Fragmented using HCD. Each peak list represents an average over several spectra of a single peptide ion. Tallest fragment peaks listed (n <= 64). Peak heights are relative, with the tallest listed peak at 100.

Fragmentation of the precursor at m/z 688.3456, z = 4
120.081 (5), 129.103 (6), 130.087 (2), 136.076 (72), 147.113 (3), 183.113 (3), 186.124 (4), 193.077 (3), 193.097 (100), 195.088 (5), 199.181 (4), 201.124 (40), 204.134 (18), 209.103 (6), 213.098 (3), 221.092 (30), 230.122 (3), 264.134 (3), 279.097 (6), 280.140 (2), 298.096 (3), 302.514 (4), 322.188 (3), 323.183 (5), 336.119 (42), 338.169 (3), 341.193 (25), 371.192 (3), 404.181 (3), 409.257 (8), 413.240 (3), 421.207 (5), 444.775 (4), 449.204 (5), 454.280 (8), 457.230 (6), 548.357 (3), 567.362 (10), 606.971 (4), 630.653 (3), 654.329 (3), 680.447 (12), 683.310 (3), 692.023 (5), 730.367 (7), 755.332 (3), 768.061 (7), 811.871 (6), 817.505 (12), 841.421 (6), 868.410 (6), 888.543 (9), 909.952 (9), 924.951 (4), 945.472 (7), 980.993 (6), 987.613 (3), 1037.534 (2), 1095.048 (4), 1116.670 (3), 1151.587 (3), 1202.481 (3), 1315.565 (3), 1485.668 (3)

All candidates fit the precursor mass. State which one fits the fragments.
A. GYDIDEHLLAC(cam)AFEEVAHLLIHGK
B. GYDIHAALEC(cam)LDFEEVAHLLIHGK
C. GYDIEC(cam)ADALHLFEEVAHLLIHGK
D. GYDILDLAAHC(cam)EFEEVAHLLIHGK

Answer: D
Matched b and y fragment ions: 17 for A, 19 for B, 17 for C and 27 for D.

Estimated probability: 99%
Fragment ions:
m/z 120.081: Imm-F
m/z 129.103: y1-H2O
m/z 130.087: y1-NH3
m/z 136.076: Imm-Y
m/z 147.113: y1
m/z 186.124: y2-H2O
m/z 193.097: a2
m/z 195.088: int(HG)
m/z 204.134: y2
m/z 209.103: int(AH)
m/z 221.092: b2
m/z 279.097: int(YD)
m/z 280.140: int(AAH)
m/z 298.096: int(HC(cam))
m/z 322.188: int(AHL)
m/z 323.183: y3-H2O
m/z 336.119: b3
m/z 341.193: y3
m/z 371.192: int(DLAA)
m/z 409.257: y7++
m/z 413.240: int(LDLA)
m/z 421.207: a4
m/z 444.775: y8++
m/z 449.204: b4
m/z 454.280: y4
m/z 457.230: int(DILD)
m/z 567.362: y5
m/z 606.971: y15+++
m/z 630.653: y16+++
m/z 654.329: y17+++
m/z 680.447: y6
m/z 692.023: y18+++
m/z 730.367: y19+++
m/z 768.061: y20+++
m/z 817.505: y7
m/z 841.421: y14++
m/z 888.543: y8
m/z 909.952: y15++
m/z 945.472: y16++
m/z 980.993: y17++
m/z 987.613: y9
m/z 1037.534: y18++
m/z 1095.048: y19++
m/z 1151.587: y20++